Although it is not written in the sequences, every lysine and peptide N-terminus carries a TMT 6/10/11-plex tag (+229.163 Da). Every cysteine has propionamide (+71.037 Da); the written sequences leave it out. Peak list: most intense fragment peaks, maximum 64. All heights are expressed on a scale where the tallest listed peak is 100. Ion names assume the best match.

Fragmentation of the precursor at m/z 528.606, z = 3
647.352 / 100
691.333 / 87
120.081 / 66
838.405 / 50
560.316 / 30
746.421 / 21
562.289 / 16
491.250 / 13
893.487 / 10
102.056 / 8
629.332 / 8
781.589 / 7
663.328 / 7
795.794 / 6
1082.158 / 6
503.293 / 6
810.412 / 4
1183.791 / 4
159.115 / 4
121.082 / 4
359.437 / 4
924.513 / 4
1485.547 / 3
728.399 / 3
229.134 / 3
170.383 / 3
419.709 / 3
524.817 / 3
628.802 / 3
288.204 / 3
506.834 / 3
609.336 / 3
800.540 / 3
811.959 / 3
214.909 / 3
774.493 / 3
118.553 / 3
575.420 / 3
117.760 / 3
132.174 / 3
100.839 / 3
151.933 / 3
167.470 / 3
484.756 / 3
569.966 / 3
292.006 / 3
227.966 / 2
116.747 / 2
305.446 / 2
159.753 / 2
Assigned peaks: y2 +LR (288.20), y4 +SQ (503.29), y5 +G (560.32), y6 +S (647.35), y7 +V (746.42), y8 +F (893.49), b2 +SC (491.25), b3 +A (562.29), b4 +E (691.33), b5 +F (838.41), y6-H2O (629.33), y7-H2O (728.40), immonium E (102.06), immonium F (120.08)
Proposed peptides:
- SCAEFVSGSQLR, 99%
Modified residues: only the fixed ones
Molecular formula: C64[13C]4H111N18[15N]O22S
Calculated monoisotopic mass: 1582.7976 Da
Intensity explained: 77%
Bond coverage: 8 of 11
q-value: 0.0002
Species: Mus musculus
Observed mass: 1582.796 Da
Order not fixed by the main ion series: S1-C2, S9-Q10, L11-R12

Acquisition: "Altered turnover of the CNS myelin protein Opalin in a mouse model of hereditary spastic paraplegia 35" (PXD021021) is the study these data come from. Sample from Mus musculus. Experimental condition: material: brain myelin; mixed conditions: wild type and FA2H knockout at 6, 13 and 17 months. For digestion, trypsin was used. The mass spectrometer was LTQ Orbitrap Velos. Fragment peaks have been charge-reduced to 1+ wherever their charge could be determined.